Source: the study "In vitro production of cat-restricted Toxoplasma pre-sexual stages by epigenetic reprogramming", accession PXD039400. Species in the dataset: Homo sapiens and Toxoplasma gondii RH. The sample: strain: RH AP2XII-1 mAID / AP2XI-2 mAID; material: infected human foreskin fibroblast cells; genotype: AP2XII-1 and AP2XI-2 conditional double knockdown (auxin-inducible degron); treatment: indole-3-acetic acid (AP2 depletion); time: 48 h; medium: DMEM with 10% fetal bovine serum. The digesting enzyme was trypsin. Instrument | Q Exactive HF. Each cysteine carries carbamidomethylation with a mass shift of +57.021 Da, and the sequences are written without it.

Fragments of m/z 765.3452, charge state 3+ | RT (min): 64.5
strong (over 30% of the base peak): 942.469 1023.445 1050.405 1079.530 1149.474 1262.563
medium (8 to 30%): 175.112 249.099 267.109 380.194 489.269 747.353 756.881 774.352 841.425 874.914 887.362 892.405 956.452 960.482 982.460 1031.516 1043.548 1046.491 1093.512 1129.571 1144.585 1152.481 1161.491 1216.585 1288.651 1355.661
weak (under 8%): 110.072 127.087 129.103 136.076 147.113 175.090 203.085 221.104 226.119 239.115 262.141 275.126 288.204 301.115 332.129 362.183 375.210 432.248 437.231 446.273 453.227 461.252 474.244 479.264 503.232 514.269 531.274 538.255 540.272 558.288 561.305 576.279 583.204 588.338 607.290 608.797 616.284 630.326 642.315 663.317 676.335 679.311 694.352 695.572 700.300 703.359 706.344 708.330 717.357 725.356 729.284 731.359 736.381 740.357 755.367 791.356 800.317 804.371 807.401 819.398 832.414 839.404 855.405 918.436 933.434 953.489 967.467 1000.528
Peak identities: y1 +K (147.113) | y2 +D (262.141) | y4 +GL (432.248) | y5 +G (489.269) | y6 +V (588.338) | y7 +D (703.359) | y15++ (874.914) | y18++ +EVD (1046.491) | b2 +AM (203.085) | b3 +E (332.129) | y1-H2O (129.103) | a2 (175.090) | imm. Y (136.076)
Proposed peptide: AMEVDERPQEEYNDVGGLDK, probable
PTMs: none | Formula: C95H148N26O38S | Calculated mass: 2293.0169 Da | Precursor error: -1.3 ppm | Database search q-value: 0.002 | Species: Toxoplasma gondii | Measured neutral mass: 2293.014 Da | Order not fixed by the main ion series: A1-M2, V4-D5, E6-N13, G17-L18